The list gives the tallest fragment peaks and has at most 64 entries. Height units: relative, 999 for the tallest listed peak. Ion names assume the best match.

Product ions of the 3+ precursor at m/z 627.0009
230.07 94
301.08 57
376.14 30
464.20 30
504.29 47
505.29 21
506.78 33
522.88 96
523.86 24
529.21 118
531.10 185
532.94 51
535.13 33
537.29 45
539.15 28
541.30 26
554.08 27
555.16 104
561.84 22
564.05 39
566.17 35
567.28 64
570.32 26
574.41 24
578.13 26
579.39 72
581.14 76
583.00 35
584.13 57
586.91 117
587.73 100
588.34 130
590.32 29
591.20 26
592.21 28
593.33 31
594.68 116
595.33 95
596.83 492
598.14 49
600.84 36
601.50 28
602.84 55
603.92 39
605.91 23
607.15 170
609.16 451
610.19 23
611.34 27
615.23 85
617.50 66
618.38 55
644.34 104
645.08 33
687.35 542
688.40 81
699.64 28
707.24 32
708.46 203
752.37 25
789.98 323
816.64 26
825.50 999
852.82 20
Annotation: 230.07 = b(2), 301.08 = b(3), 464.20 = b(4), 522.88 = y(8)^2, 586.91 = y(9)^2, 590.32 = y(6), 592.21 = b(5), 596.83 = b(8)^2, 644.34 = y(10)^2, 687.35 = y(7), 688.40 = y(7) M+1, 707.24 = b(6), 708.46 = y(11)^2, 789.98 = y(12)^2, 825.50 = y(13)^2
First choice: TQAYQDQK[+229.1629]PGTSGLR, 0.99
Modifications: a TMT 6/10/11-plex tag on K8 | Share of listed intensity explained: 52% | Bond coverage: 8 of 14 | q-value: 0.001 | Protein match: Phosphoglucomutase-1 (PGM1, P36871) | Taxon: Homo sapiens | Measured neutral mass: 1877.981 Da | Residues the ladder does not order: T1-Q2, G10-R15

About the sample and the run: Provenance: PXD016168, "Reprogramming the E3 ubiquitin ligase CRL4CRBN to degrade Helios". The origin of the sample is Homo sapiens. Experimental condition: run type: fraction series; strain: Jurkat; material: cells; health: T-cell acute lymphoblastic leukemia cell line; time: 4 hours; tmt channels: vehicle (DMSO) x3, ALV1 1 µM, ALV2 1 µM; fraction: 5. The protease here was trypsin. Acquired on Orbitrap Fusion Lumos with CID. Expect fragment mass errors of up to 0.5 m/z.